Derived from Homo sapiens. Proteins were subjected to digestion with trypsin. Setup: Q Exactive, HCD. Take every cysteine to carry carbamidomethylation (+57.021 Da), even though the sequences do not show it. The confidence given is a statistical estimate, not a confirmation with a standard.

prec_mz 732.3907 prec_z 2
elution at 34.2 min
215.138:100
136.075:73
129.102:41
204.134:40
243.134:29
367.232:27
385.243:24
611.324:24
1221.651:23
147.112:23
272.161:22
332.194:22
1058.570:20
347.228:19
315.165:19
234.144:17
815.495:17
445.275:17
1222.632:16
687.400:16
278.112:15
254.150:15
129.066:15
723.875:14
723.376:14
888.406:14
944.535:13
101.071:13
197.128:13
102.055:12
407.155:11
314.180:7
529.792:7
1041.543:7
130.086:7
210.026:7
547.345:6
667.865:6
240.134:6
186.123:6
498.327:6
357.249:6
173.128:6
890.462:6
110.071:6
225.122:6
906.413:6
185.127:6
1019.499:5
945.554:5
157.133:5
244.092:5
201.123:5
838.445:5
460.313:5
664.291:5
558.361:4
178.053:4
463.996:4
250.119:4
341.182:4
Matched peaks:
147.112: y1 +K
204.134: y2 +G
332.194: y3 +Q
445.275: y4 +L
558.361: y5 +L
687.400: y6 +E
815.495: y7 +K
944.535: y8 +E
1058.570: y9 +N
529.792: y9²⁺
1221.651: y10 +Y
611.324: y10²⁺
667.865: y11²⁺ +I
243.134: b2 +EI
906.413: b7
1019.499: b8 +L
129.102: y1-H2O
130.086: y1-NH3
186.123: y2-H2O
314.180: y3-H2O
315.165: y3-NH3
1041.543: y9-NH3
225.122: b2-H2O
888.406: b7-H2O
102.055: a1
215.138: a2
723.376: prec-H2O²⁺
723.875: prec-NH3²⁺
244.092: internal-NE
250.119: internal-YN-CO
278.112: internal-YN
407.155: internal-YNE
101.071: immonium Q
136.075: immonium Y
Top candidate: EIYNEKELLQGK (99%)
Modified residues: none
Chemical formula: C65H106N16O22
Calculated mass: 1462.7668 Da
Precursor mass error: +0.1 ppm
Matched intensity: 71%
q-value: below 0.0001
Order taken from the database: none